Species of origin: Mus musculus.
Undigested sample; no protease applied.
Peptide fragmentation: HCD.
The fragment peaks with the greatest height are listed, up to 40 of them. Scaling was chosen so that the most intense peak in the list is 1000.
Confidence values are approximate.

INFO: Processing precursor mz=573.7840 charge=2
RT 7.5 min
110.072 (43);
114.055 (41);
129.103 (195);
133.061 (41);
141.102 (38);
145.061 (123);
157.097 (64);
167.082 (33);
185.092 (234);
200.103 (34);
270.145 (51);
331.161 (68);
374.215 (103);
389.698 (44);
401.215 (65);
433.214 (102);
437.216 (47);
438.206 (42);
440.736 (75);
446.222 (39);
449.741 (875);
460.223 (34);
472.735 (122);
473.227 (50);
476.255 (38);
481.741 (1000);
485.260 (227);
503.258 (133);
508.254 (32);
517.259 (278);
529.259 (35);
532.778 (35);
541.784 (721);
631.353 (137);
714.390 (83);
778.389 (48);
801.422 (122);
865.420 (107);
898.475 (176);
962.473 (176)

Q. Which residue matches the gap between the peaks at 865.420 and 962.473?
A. A residue mass of 97.053, that of proline (P), matches the observed gap of 97.053.

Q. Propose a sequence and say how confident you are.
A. [+42.0106]-AAPSM[+15.9949]KERQA
Est. probability: 99%
Lower-ranked matches: none

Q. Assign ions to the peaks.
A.
m/z 374.215: y3
m/z 503.258: y4
m/z 631.353: y5
m/z 778.389: y6
m/z 389.698: y6^2
m/z 865.420: y7
m/z 433.214: y7^2
m/z 962.473: y8
m/z 481.741: y8^2
m/z 517.259: y9^2
m/z 114.055: b1
m/z 185.092: b2
m/z 529.259: b9^2
m/z 200.103: y2-H2O
m/z 714.390: y6-CH4SO
m/z 801.422: y7-CH4SO
m/z 401.215: y7-CH4SO^2
m/z 898.475: y8-CH4SO
m/z 449.741: y8-CH4SO^2
m/z 472.735: y8-H2O^2
m/z 473.227: y8-NH3^2
m/z 485.260: y9-CH4SO^2
m/z 508.254: y9-H2O^2
m/z 167.082: b2-H2O
m/z 157.097: a2
m/z 541.784: precursor-CH4SO^2
m/z 460.223: int(PSM[+15.9949]K)

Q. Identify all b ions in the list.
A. b1, b2 and b9.